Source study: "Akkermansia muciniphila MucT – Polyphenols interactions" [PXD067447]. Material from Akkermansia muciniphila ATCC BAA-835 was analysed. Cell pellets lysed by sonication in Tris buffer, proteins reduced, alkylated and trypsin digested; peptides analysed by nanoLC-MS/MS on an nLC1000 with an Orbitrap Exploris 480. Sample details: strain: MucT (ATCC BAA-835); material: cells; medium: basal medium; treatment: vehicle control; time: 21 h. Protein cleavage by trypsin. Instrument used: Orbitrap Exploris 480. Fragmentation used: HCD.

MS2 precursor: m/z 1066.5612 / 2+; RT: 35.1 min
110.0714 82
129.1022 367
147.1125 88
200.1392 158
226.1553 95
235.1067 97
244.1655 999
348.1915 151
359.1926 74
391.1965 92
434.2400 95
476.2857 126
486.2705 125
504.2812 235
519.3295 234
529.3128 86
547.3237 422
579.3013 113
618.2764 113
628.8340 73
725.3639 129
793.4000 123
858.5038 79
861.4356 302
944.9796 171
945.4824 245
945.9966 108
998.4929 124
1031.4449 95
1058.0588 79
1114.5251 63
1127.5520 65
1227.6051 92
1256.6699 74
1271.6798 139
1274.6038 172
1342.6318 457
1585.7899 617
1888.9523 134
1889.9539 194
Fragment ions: [(147.11, "y1"), (244.17, "y2"), (359.19, "y3"), (861.44, "y7"), (998.49, "y8"), (1274.60, "y10"), (1585.79, "y13"), (793.40, "y13^2"), (200.14, "b2"), (434.24, "b4"), (547.32, "b5"), (858.50, "b8"), (1271.68, "b11"), (1888.95, "b16"), (944.98, "b16^2"), (129.10, "y1-H2O"), (226.16, "y2-H2O"), (529.31, "b5-H2O"), (519.33, "a5"), (235.11, "internal-SF"), (348.19, "internal-SFL"), (476.29, "internal-KSFL"), (618.28, "internal-PYEID"), (725.36, "internal-PTIFEH"), (110.07, "imm H"), (945.48, "b16^2 M+1"), (1889.95, "b16 M+1")]
Matches:
1. AKSFLPTIFEHPYEIDPK: 99%
Modifications: none | Precursor mass error: +4.2 ppm | Explained intensity: 77% | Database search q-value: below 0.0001 | Species: Akkermansia muciniphila | Measured neutral mass: 2131.108 Da